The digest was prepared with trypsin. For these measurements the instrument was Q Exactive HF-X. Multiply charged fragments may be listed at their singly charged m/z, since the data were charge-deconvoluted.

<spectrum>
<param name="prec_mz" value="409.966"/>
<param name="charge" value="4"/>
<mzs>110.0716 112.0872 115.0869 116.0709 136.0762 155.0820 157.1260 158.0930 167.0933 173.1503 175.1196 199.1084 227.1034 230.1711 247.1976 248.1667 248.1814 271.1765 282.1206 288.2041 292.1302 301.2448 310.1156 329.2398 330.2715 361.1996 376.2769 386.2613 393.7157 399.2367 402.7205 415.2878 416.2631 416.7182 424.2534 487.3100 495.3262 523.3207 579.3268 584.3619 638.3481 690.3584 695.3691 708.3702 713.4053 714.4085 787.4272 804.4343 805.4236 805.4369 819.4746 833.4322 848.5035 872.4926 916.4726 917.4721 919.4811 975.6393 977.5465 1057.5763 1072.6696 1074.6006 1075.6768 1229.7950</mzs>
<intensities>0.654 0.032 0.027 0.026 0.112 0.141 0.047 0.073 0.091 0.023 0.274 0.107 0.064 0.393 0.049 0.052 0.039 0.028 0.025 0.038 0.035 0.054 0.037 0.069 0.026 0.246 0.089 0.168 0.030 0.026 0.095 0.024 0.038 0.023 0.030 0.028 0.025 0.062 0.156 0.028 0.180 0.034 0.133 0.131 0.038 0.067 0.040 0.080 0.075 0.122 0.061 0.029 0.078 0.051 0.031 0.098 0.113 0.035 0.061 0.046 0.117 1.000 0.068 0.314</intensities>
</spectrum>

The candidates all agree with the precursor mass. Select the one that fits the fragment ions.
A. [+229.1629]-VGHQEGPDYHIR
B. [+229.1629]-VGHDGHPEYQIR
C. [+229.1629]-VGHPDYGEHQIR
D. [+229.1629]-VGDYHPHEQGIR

[+229.1629]-VGHDGHPEYQIR, labeled B. Ion types: b and y; matched: 5 for A, 12 for B, 6 for C and 4 for D.

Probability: 0.99
What each peak is:
y1 +R	175.12
y2 +I	288.20
y3 +Q	416.26
y4 +Y	579.33
y5 +E	708.37
y6 +P	805.42
b1 +[+229.1629]-V	329.24
b2 +G	386.26
b3 +H	523.32
b4 +D	638.35
b5 +G	695.37
b6^2 +H	416.72
y1-NH3	158.09
y2-NH3	271.18
y3-NH3	399.24
y5-H2O	690.36
a1	301.24
a3	495.33
int. GHD	310.12
immonium H	110.07
immonium R-NH3	112.09
immonium Y	136.08
intact tag	230.17